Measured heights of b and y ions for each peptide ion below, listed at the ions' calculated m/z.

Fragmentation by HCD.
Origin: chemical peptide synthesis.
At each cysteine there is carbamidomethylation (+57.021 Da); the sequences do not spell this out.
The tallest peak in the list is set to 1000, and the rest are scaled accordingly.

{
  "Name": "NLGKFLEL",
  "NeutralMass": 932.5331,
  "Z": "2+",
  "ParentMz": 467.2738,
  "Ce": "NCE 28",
  "ms2": [[132.102, 479, "y1"], [228.134, 282, "b2"], [261.145, 53, "y2"], [285.156, 20, "b3"], [374.229, 22, "y3"], [401.727, 16, "b7²⁺"], [410.252, 45, "y7²⁺"], [413.251, 22, "b4"], [521.297, 47, "y4"], [560.319, 61, "b5"], [649.392, 50, "y5"], [673.403, 103, "b6"], [706.413, 1000, "y6"], [802.446, 123, "b7"], [819.497, 70, "y7"]]
}

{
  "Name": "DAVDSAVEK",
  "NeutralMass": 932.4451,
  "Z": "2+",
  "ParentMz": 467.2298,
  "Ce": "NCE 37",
  "ms2": [[147.113, 255, "y1"], [187.071, 934, "b2"], [276.155, 621, "y2"], [286.140, 56, "b3"], [375.224, 364, "y3"], [401.167, 16, "b4"], [446.261, 161, "y4"], [533.293, 555, "y5"], [559.236, 10, "b6"], [648.320, 1000, "y6"], [658.304, 12, "b7"], [747.388, 381, "y7"], [818.425, 15, "y8"]]
}

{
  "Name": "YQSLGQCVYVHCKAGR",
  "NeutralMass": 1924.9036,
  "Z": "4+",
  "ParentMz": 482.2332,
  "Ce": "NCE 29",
  "ms2": [[175.119, 63, "y1"], [232.140, 37, "y2"], [292.129, 214, "b2"], [296.155, 26, "y5²⁺"], [303.178, 52, "y3"], [330.836, 23, "y8³⁺"], [364.685, 483, "y6²⁺"], [379.161, 106, "b3"], [414.219, 305, "y7²⁺"], [417.202, 77, "y10³⁺"], [431.272, 70, "y4"], [492.245, 57, "b4"], [495.751, 1000, "y8²⁺"], [545.285, 506, "y9²⁺"], [549.267, 111, "b5"], [591.303, 270, "y5"], [625.300, 566, "y10²⁺"], [677.325, 72, "b6"], [689.329, 26, "y11²⁺"], [717.840, 314, "y12²⁺"], [728.362, 299, "y6"], [827.430, 115, "y7"], [837.356, 17, "b7"], [990.494, 127, "y8"]]
}

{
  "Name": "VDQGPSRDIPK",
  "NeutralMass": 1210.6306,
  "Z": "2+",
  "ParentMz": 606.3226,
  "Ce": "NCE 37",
  "ms2": [[147.113, 245, "y1"], [215.103, 114, "b2"], [244.166, 1000, "y2"], [343.161, 24, "b3"], [357.250, 88, "y3"], [406.735, 15, "y7²⁺"], [428.201, 22, "b8²⁺"], [435.246, 36, "y8²⁺"], [499.275, 87, "y9²⁺"], [556.788, 47, "y10²⁺"], [628.378, 8, "y5"], [715.410, 11, "y6"], [740.369, 31, "b7"], [812.462, 202, "y7"], [855.396, 891, "b8"], [869.484, 433, "y8"], [968.480, 257, "b9"], [997.543, 114, "y9"], [1112.569, 95, "y10"]]
}

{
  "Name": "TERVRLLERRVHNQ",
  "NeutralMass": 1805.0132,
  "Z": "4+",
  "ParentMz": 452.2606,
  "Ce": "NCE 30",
  "ms2": [[147.076, 907, "y1"], [231.098, 122, "b2"], [261.119, 311, "y2"], [321.688, 445, "b5²⁺"], [398.178, 262, "y3"], [405.228, 1000, "y6²⁺"], [470.288, 136, "b11³⁺"], [473.948, 148, "y11³⁺"], [497.247, 106, "y4"], [499.293, 525, "b8²⁺"], [515.974, 948, "b12³⁺"], [526.291, 207, "y8²⁺"], [553.989, 798, "b13³⁺"], [582.833, 427, "y9²⁺"]]
}

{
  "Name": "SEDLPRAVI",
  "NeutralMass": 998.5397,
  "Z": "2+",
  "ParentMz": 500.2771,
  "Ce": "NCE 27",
  "ms2": [[132.102, 113, "y1"], [217.082, 439, "b2"], [231.170, 18, "y2"], [278.184, 12, "y5²⁺"], [332.109, 665, "b3"], [349.677, 8, "b6²⁺"], [385.196, 51, "b7²⁺"], [434.730, 22, "b8²⁺"], [445.193, 39, "b4"], [458.309, 28, "y4"], [555.361, 1000, "y5"], [668.445, 256, "y6"], [698.347, 12, "b6"], [769.384, 104, "b7"], [783.472, 951, "y7"], [868.452, 172, "b8"], [912.515, 19, "y8"]]
}

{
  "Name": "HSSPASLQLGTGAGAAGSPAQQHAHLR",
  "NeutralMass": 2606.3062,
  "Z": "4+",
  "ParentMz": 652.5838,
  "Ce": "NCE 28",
  "ms2": [[175.119, 76, "y1"], [225.098, 176, "b2"], [284.130, 43, "b6²⁺"], [288.203, 42, "y2"], [312.130, 32, "b3"], [340.672, 267, "b7²⁺"], [382.204, 35, "y10³⁺"], [401.211, 21, "y11³⁺"], [404.701, 293, "b8²⁺"], [425.262, 57, "y3"], [448.569, 15, "y13³⁺"], [461.243, 206, "b9²⁺"], [489.754, 128, "b10²⁺"], [496.299, 70, "y4"], [510.262, 35, "y16³⁺"], [529.286, 279, "y9²⁺"], [540.278, 88, "b11²⁺"], [543.945, 40, "y17³⁺"], [562.952, 16, "y18³⁺"], [567.252, 326, "b6"], [568.788, 74, "b12²⁺"], [572.802, 111, "y10²⁺"], [600.647, 42, "y19³⁺"], [601.313, 572, "y11²⁺"], [604.307, 88, "b13²⁺"], [632.818, 80, "b14²⁺"], [636.831, 538, "y12²⁺"], [643.333, 79, "y20³⁺"], [668.336, 47, "b15²⁺"], [672.350, 234, "y13²⁺"], [680.336, 288, "b7"], [700.861, 1000, "y14²⁺"], [703.855, 30, "b16²⁺"], [736.379, 282, "y15²⁺"], [761.417, 38, "y6"], [764.890, 523, "y16²⁺"], [808.395, 539, "b8"], [815.414, 203, "y17²⁺"], [843.925, 524, "y18²⁺"], [889.475, 34, "y7"], [900.467, 148, "y19²⁺"], [921.479, 126, "b9"], [978.500, 70, "b10"], [1057.565, 121, "y9"], [1079.548, 25, "b11"], [1201.619, 23, "y11"]]
}

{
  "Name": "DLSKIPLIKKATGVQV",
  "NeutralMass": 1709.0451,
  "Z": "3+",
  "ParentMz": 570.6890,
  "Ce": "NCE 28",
  "ms2": [[118.086, 271, "y1"], [229.118, 599, "b2"], [246.145, 286, "y2"], [316.150, 74, "b3"], [327.695, 68, "b6²⁺"], [384.237, 38, "b7²⁺"], [415.758, 27, "y8²⁺"], [444.245, 161, "b4"], [557.329, 589, "b5"], [568.874, 43, "b10²⁺"], [577.369, 78, "y11²⁺"], [604.392, 50, "b11²⁺"], [633.911, 60, "y12²⁺"], [654.382, 93, "b6"], [654.916, 47, "b12²⁺"], [683.427, 226, "b13²⁺"], [697.958, 45, "y13²⁺"], [702.414, 61, "y7"], [732.961, 1000, "b14²⁺"], [741.474, 471, "y14²⁺"], [767.466, 289, "b7"], [796.990, 304, "b15²⁺"], [830.509, 37, "y8"], [880.550, 153, "b8"], [1153.730, 49, "y11"]]
}

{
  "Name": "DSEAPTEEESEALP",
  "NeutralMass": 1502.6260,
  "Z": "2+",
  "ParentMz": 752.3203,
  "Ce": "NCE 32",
  "ms2": [[116.071, 1000, "y1"], [203.066, 85, "b2"], [229.155, 66, "y2"], [332.109, 173, "b3"], [403.146, 149, "b4"], [730.289, 58, "b7"], [859.332, 62, "b8"], [988.374, 114, "b9"], [1075.406, 42, "b10"], [1204.449, 55, "b11"], [1275.486, 127, "b12"], [1388.570, 30, "b13"]]
}

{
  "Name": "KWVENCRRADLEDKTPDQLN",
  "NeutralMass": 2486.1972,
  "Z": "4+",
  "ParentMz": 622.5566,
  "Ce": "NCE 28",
  "ms2": [[133.061, 1000, "y1"], [246.145, 199, "y2"], [439.216, 152, "b10³⁺"], [487.237, 46, "b7²⁺"], [558.267, 57, "b13³⁺"], [565.288, 48, "b8²⁺"], [586.283, 59, "y5"], [634.648, 55, "b15³⁺"], [658.320, 70, "b10²⁺"], [705.341, 193, "b17³⁺"], [725.015, 106, "y18³⁺"], [748.027, 197, "b18³⁺"], [779.383, 47, "b12²⁺"], [785.722, 175, "b19³⁺"], [787.041, 371, "y19³⁺"], [836.897, 69, "b13²⁺"]]
}

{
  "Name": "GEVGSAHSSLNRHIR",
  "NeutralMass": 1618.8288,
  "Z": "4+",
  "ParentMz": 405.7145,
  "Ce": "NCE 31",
  "ms2": [[175.119, 192, "y1"], [187.071, 327, "b2"], [373.876, 427, "y9³⁺"], [397.555, 128, "y10³⁺"], [425.262, 31, "y3"], [426.566, 156, "y11³⁺"], [445.573, 1000, "y12³⁺"], [448.265, 103, "y7²⁺"], [478.596, 280, "y13³⁺"], [491.781, 622, "y8²⁺"], [560.310, 496, "y9²⁺"], [595.829, 209, "y10²⁺"], [639.345, 165, "y11²⁺"], [667.855, 673, "y12²⁺"]]
}

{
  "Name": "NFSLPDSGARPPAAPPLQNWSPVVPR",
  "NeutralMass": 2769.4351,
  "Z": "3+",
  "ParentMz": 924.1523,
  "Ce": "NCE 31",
  "ms2": [[175.119, 18, "y1"], [262.119, 311, "b2"], [272.172, 62, "y2"], [349.151, 109, "b3"], [462.235, 13, "b4"], [567.361, 59, "y5"], [646.859, 12, "y11²⁺"], [654.393, 72, "y6"], [695.385, 230, "y12²⁺"], [840.473, 44, "y7"], [863.475, 27, "y16²⁺"], [941.526, 13, "y17²⁺"], [954.516, 48, "y8"], [1005.555, 35, "y19²⁺"], [1045.506, 22, "b10"], [1049.071, 194, "y20²⁺"], [1082.574, 38, "y9"], [1106.585, 41, "y21²⁺"], [1155.111, 1000, "y22²⁺"], [1195.658, 17, "y10"], [1211.653, 81, "y23²⁺"], [1255.169, 168, "y24²⁺"], [1292.711, 36, "y11"], [1310.649, 10, "b13"], [1381.686, 54, "b14"], [1389.764, 28, "y12"], [1725.943, 16, "y16"]]
}

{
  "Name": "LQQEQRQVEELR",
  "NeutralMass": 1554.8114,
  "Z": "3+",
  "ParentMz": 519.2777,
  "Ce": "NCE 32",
  "ms2": [[175.119, 68, "y1"], [242.150, 157, "b2"], [273.648, 1, "y4²⁺"], [288.203, 194, "y2"], [323.182, 1, "y5²⁺"], [370.208, 13, "b3"], [417.246, 48, "y3"], [456.238, 7, "b7²⁺"], [465.262, 45, "y7²⁺"], [499.251, 4, "b4"], [529.291, 181, "y8²⁺"], [546.288, 76, "y4"], [593.812, 167, "y9²⁺"], [645.357, 32, "y5"], [657.842, 1000, "y10²⁺"], [691.357, 1, "b11²⁺"], [721.871, 258, "y11²⁺"], [773.415, 19, "y6"], [783.411, 3, "b6"], [911.469, 2, "b7"], [1268.623, 2, "b10"]]
}

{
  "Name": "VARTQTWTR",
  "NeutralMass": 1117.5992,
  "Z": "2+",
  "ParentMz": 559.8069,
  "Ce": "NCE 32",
  "ms2": [[171.113, 272, "b2"], [175.119, 1000, "y1"], [276.167, 126, "y2"], [327.214, 284, "b3"], [329.188, 37, "b6²⁺"], [422.227, 73, "b7²⁺"], [428.262, 67, "b4"], [462.246, 126, "y3"], [474.754, 143, "y7²⁺"], [510.273, 151, "y8²⁺"], [556.320, 157, "b5"], [563.294, 201, "y4"], [657.368, 315, "b6"], [691.352, 235, "y5"], [792.400, 675, "y6"], [843.447, 348, "b7"], [944.495, 329, "b8"]]
}